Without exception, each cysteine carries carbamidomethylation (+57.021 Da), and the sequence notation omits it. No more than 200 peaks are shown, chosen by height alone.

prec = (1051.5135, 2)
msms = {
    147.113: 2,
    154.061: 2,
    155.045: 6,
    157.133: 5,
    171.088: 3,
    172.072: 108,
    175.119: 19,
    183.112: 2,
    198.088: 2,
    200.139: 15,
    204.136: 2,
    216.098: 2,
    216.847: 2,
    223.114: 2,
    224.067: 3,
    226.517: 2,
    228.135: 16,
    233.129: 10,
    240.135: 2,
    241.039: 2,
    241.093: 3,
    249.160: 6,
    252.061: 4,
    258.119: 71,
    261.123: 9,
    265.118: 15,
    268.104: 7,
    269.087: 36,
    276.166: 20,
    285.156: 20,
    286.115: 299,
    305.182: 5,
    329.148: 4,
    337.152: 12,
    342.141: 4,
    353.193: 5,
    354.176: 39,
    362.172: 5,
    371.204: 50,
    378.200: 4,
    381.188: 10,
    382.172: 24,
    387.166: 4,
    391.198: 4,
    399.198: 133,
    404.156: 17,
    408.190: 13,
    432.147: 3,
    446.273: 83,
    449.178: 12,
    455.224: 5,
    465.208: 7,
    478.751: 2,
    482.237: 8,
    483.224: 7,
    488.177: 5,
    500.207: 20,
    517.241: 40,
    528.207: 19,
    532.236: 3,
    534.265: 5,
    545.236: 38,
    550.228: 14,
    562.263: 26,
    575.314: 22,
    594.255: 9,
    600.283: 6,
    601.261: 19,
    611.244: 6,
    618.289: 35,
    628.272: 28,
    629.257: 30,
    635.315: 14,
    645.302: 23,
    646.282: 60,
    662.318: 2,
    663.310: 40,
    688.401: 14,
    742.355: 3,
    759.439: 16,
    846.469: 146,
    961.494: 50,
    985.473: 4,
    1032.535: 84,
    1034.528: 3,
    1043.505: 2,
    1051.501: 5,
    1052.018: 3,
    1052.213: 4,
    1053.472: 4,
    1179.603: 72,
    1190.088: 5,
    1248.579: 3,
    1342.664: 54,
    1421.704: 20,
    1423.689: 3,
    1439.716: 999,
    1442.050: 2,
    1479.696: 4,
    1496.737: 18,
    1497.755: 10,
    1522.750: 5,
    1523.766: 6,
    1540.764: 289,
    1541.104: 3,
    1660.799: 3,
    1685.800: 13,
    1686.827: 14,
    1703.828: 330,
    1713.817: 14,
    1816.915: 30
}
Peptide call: NGNIYTPYFADSALEGITR - very strong
Monoisotopic mass: 2101.0116 Da
Explained intensity: 87%
Bonds covered: 16 of 18
From protein: Branched-chain-amino-acid aminotransferase (ilvE1, A0A060HE93)
Neutral mass: 2101.012 Da
Order not fixed by the main ion series: N1-G2, G16-I17
Fragment ions: y1 at 175.119, y2 at 276.166, y4 at 446.273, y5 at 575.314, y6 at 688.401, y7 at 759.439, y8 at 846.469, y9 at 961.494, y10 at 1032.535, y11 at 1179.603, y12 at 1342.664, y13 at 1439.716, y14 at 1540.764, y15 at 1703.828, y16 at 1816.915, b2 at 172.072, b3 at 286.115, b4 at 399.198, b5 at 562.263, b6 at 663.310, y13-H2O at 1421.704, y14-H2O at 1522.750, b2-H2O at 154.061, b2-NH3 at 155.045, b3-H2O at 268.104, b3-NH3 at 269.087, b4-H2O at 381.188, b4-NH3 at 382.172, b5-NH3 at 545.236, b6-H2O at 645.302, b6-NH3 at 646.282, b7-H2O at 742.355, b9-NH3 at 1053.472, a3 at 258.119, a4 at 371.204, a5 at 534.265, a6 at 635.315, int(NI-CO) at 200.139, int(NI) at 228.135, int(PY-CO) at 233.129, int(PY) at 261.123, int(YT) at 265.118, int(GNI) at 285.156, int(YTP) at 362.172, int(IYT) at 378.200, int(NIY) at 391.198, int(PYF) at 408.190, int(PYFAD) at 594.255, y14-H2O 13C at 1523.766

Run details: Sample source (organism): Nitrososphaera viennensis EN76. The sample: strain: EN76; material: cells; treatment: copper limitation (TETA chelator); time: 13 days; extract: TRIzol protein extract. Proteins were proteolysed with trypsin. These spectra were measured on Q Exactive Plus. Peaks come from MaxQuant's processed lists, in which most multiply charged fragments are given as 1+.